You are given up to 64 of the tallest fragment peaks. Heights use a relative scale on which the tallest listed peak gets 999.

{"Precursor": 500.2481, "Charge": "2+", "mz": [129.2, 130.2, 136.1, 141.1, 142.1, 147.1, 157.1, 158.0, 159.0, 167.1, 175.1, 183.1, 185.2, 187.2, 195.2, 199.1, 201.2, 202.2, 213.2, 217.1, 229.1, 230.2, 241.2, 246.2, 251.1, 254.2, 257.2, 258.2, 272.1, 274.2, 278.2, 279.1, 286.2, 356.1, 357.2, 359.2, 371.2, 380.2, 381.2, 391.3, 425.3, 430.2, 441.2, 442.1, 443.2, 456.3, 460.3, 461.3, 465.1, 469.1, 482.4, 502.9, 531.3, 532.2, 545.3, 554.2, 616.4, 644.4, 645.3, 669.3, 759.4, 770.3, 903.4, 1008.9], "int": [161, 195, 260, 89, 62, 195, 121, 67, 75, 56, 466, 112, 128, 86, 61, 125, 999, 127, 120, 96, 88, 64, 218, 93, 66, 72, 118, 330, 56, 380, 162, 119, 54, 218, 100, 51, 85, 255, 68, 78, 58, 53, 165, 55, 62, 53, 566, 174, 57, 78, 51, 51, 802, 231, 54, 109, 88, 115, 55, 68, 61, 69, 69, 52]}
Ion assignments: 175.1 [y1]; 274.2 [y2]; 460.3 [y3]; 531.3 [y4]; 644.4 [y5]; 759.4 [y6]; 380.2 [y6++]; 241.2 [b2]; 356.1 [b3]; 469.1 [b4]; 157.1 [y1-H2O]; 443.2 [y3-NH3]; 371.2 [y6-H2O++]; 213.2 [a2]; 441.2 [a4]; 159.0 [imm(W)]; 461.3 [y3 13C]; 532.2 [y4 13C]; 645.3 [y5 13C]
Candidate: (-17.03)-QEDLAWVR
Match confidence: secure
Mods: cyclisation to pyroglutamate on the N-terminus
Theoretical neutral mass: 998.4821 Da
Protein: Centrosomal protein of 170 kDa protein B (Cep170b, Q80U49)
Location: 764-771
Species: Mus musculus
Neutral mass: 998.482 Da
Order not fixed by the main ion series: Q1-E2

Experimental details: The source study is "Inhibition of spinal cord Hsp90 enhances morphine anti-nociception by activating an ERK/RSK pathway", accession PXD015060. Sampled organism(s): Mus musculus. Sample details: material: spinal cord lysate; extract: SDS-PAGE gel slice, in-gel trypsin digest. Measurements were performed with Orbitrap Fusion Lumos as the instrument. Low-resolution MS/MS; allow 0.5 m/z on fragment masses.